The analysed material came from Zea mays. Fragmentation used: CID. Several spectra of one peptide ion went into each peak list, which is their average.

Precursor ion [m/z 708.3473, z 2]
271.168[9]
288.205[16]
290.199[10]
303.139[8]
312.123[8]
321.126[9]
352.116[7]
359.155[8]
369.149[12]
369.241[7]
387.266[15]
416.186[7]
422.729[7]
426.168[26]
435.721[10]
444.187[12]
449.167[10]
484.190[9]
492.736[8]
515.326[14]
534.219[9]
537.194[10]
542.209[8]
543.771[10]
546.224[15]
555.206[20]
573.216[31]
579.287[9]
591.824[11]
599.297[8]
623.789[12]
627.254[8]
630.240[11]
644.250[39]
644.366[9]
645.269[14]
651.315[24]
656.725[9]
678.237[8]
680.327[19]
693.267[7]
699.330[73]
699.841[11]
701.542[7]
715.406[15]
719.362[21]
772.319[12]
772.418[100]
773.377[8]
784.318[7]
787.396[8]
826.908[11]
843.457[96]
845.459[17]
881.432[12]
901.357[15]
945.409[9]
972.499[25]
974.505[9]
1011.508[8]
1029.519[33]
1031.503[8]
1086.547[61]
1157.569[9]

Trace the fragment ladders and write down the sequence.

Precursor m/z 708.3473, charge 2+, neutral mass 1414.680 Da.

We read the y series from the C-terminus, starting from water plus a proton (19.018):
y2 288.205: +269.187 = a gap that may be L/I + R (this step gives no order)
y3 387.266: +99.061 = V
y4 515.326: +128.060 = Q
y5 644.366: +129.040 = E
y6 715.406: +71.040 = A
y7 772.418: +57.012 = G
y8 843.457: +71.039 = A
y9 972.499: +129.042 = E
y10 1029.519: +57.020 = G
y11 1086.547: +57.028 = G
y12 1157.569: +71.022 = A
MH+ exceeds the last y ion by 258.12, corresponding to a stretch of undetermined residues

The b ladder begins at 1.007 (a proton) and is read from the N-terminus:
b? 444.187: +443.180 = a stretch of undetermined residues
b? 573.216: +129.029 = E
b? 644.250: +71.034 = A
b? 772.319: +128.069 = a gap that may be Q, or A + G (this step gives no order)
b? 901.357: +129.038 = E

Partial sequence: <gap 258.12>AGGEAGAEQV<gap 269.187>.

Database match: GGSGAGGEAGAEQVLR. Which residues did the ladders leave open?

The gap of 258.12 is GGSG, calculated 258.096.
The gap of 269.187 is LR, calculated 269.185.
Whole peptide: calculated 1414.680 Da, measured 1414.680.

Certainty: almost certain, 99%
Matched peaks: 271.168 y2-NH3, 288.205 y2, 312.123 b5-H2O, 369.149 b6-H2O, 387.266 y3, 416.186 a7, 426.168 b7-H2O, 444.187 b7, 515.326 y4, 543.771 y11(2+), 555.206 b8-H2O, 573.216 b8, 579.287 y12(2+), 599.297 y13-NH3(2+), 644.250 b9, 644.366 y5, 651.315 y14(2+), 699.330 parent-H2O(2+), 699.841 parent-NH3(2+), 715.406 y6, 772.319 b11, 772.418 y7, 843.457 y8, 901.357 b12, 972.499 y9, 1011.508 y10-H2O, 1029.519 y10, 1086.547 y11, 1157.569 y12